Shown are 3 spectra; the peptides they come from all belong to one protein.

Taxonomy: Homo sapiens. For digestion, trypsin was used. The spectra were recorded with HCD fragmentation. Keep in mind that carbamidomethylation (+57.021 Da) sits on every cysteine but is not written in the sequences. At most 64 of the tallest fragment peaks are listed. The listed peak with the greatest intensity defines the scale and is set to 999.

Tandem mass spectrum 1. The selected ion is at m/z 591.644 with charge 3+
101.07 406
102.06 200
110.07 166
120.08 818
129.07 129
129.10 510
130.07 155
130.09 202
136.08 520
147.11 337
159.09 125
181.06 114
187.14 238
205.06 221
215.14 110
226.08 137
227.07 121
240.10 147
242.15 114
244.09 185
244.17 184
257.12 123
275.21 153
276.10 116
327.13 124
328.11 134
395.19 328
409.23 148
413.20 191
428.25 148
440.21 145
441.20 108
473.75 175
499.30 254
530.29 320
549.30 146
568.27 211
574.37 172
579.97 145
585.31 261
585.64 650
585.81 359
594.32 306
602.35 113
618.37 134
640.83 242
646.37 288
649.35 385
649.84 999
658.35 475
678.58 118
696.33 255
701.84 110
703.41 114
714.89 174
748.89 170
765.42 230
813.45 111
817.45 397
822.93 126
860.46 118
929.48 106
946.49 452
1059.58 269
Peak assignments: 147.11 -> y1+ +K, 574.37 -> y5+, 703.41 -> y6+ +E, 817.45 -> y7+ +N, 409.23 -> y7++, 946.49 -> y8+ +E, 473.75 -> y8++, 1059.58 -> y9+ +L, 530.29 -> y9++, 594.32 -> y10++ +Q, 658.35 -> y11++ +Q, 714.89 -> y12++ +I, 765.42 -> y13++ +T, 822.93 -> y14++ +D, 244.09 -> b2+ +QD, 129.10 -> y1-H2O+, 130.09 -> y1-NH3+, 929.48 -> y8-NH3+, 585.31 -> y10-H2O++, 585.81 -> y10-NH3++, 649.35 -> y11-H2O++, 649.84 -> y11-NH3++, 226.08 -> b2-H2O+, 227.07 -> b2-NH3+, 327.13 -> b3-H2O+, 328.11 -> b3-NH3+, 440.21 -> b4-H2O+, 441.20 -> b4-NH3+, 568.27 -> b5-H2O+, 696.33 -> b6-H2O+, 101.07 -> a1+, 585.64 -> p-H2O+++, 187.14 -> internal TI-CO, 215.14 -> internal TI, 242.15 -> internal IQ, 257.12 -> internal QQ, 102.06 -> Imm-E
Peptide matches: {"QDTIQQLENELRGTK": "confident, 99%"}

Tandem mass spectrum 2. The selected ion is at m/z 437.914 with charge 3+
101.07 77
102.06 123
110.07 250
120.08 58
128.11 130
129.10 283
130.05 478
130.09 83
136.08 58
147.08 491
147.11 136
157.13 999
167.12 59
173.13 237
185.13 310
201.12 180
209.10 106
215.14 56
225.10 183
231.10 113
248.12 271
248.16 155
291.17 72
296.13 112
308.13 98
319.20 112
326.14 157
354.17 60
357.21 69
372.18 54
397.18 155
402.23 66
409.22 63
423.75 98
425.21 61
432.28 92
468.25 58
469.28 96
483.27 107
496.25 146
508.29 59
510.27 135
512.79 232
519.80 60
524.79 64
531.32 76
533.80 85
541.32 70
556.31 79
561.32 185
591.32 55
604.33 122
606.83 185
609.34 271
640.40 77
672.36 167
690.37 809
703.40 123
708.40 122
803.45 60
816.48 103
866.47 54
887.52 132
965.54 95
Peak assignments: 147.08 -> y1+ +Q, 248.12 -> y2+ +T, 604.33 -> y5+ +KEV, 703.40 -> y6+ +V, 816.48 -> y7+ +I, 887.52 -> y8+ +A, 512.79 -> y9++ +H, 556.31 -> y10++ +S, 606.83 -> y11++ +T, 201.12 -> b2+ +VT, 425.21 -> b4+ +SH, 496.25 -> b5+ +A, 609.34 -> b6+ +I, 708.40 -> b7+ +V, 965.54 -> b9+ +KE, 483.27 -> b9++, 130.05 -> y1-NH3+, 231.10 -> y2-NH3+, 591.32 -> b6-H2O+, 173.13 -> a2+, 468.25 -> a5+, 296.13 -> internal SHA, 308.13 -> internal TSH-H2O, 326.14 -> internal TSH, 357.21 -> internal VKE, 409.22 -> internal SHAI, 101.07 -> Imm-Q, 102.06 -> Imm-E, 110.07 -> Imm-H
Peptide matches: {"VTSHAIVKEVTQ": "confident, 99%"}

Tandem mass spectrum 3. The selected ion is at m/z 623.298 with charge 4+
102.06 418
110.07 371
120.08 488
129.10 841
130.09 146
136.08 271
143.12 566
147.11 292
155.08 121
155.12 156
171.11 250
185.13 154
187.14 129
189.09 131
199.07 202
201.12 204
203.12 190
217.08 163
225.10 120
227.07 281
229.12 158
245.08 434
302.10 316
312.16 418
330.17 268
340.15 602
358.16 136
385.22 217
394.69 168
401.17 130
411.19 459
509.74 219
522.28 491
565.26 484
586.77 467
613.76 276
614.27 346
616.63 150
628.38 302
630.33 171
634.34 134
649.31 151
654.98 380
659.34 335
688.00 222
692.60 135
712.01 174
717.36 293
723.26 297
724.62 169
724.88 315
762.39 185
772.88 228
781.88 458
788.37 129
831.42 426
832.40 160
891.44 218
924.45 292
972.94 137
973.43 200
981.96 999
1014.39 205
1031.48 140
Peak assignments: 147.11 -> y1+ +K, 634.34 -> y5+, 762.39 -> y6+ +Q, 891.44 -> y7+ +E, 717.36 -> y12++, 781.88 -> y13++ +E, 831.42 -> y14++ +V, 924.45 -> y16++ +GE, 616.63 -> y16+++, 981.96 -> y17++ +N[+0.9840], 654.98 -> y17+++, 1031.48 -> y18++ +V, 688.00 -> y18+++, 245.08 -> b2+ +ED, 358.16 -> b3+ +I, 129.10 -> y1-H2O+, 130.09 -> y1-NH3+, 772.88 -> y13-H2O++, 972.94 -> y17-H2O++, 227.07 -> b2-H2O+, 340.15 -> b3-H2O+, 411.19 -> b4-H2O+, 102.06 -> a1+, 217.08 -> a2+, 330.17 -> a3+, 143.12 -> internal AV-CO, 171.11 -> internal AV, 185.13 -> internal IA, 201.12 -> internal DI-CO, 229.12 -> internal DI, 302.10 -> internal N[+0.9840]GE, 401.17 -> internal VN[+0.9840]GE
Peptide matches: {"EDIAVN[+0.9840]GEVEGKEEVEQETKEK": "confident, 98%"}

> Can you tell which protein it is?
Neurofilament medium polypeptide (NEFM, P07197).

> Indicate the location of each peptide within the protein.
QDTIQQLENELRGTK (360-374), EDIAVNGEVEGKEEVEQETKEK (798-819), VTSHAIVKEVTQ (903-914).

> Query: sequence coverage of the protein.
49 of 916 amino acid residues (5%).